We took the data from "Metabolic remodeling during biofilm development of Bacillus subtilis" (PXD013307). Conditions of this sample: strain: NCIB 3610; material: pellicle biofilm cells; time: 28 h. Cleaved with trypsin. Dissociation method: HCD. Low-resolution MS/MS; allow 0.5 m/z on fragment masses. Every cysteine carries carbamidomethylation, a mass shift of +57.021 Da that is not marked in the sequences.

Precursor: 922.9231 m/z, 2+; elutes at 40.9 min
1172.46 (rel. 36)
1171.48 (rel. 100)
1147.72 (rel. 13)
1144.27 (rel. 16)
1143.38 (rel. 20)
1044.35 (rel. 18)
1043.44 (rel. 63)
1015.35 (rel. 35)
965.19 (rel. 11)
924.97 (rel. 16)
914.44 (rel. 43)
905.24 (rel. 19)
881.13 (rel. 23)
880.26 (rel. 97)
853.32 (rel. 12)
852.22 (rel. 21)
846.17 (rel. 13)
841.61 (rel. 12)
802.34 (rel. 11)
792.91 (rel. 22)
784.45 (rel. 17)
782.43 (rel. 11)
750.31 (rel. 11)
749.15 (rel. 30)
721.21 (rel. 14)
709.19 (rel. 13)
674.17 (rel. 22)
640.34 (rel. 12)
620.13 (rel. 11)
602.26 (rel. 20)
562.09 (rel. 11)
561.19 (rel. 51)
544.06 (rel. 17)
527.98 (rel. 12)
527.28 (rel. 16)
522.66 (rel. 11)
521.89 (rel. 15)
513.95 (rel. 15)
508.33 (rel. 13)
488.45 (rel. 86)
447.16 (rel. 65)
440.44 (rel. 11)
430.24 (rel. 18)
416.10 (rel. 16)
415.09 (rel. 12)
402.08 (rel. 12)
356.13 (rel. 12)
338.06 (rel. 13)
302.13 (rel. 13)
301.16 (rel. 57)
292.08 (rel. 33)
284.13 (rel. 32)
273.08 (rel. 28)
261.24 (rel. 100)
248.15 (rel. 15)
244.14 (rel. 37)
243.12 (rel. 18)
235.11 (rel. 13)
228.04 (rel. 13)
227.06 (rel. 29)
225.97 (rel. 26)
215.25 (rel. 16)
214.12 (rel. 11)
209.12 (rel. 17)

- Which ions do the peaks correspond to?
  261.24 -> y2 | 447.16 -> y3 | 561.19 -> y4 | 674.17 -> y5 | 802.34 -> y6 | 244.14 -> b2 | 488.45 -> b4 | 602.26 -> b5 | 749.15 -> b6 | 880.26 -> b7 | 1043.44 -> b8 | 1171.48 -> b9 | 243.12 -> y2-H2O | 430.24 -> y3-NH3 | 784.45 -> y6-H2O | 227.06 -> b2-NH3 | 356.13 -> b3-NH3 | 721.21 -> a6 | 562.09 -> y4 13C | 750.31 -> b6 13C | 881.13 -> b7 13C | 1044.35 -> b8 13C | 1172.46 -> b9 13C

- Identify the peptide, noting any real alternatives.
  1. SREDNFMYQINWNK (very high, 99%)

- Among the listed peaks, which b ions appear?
  b2, b4, b5, b6, b7, b8 and b9.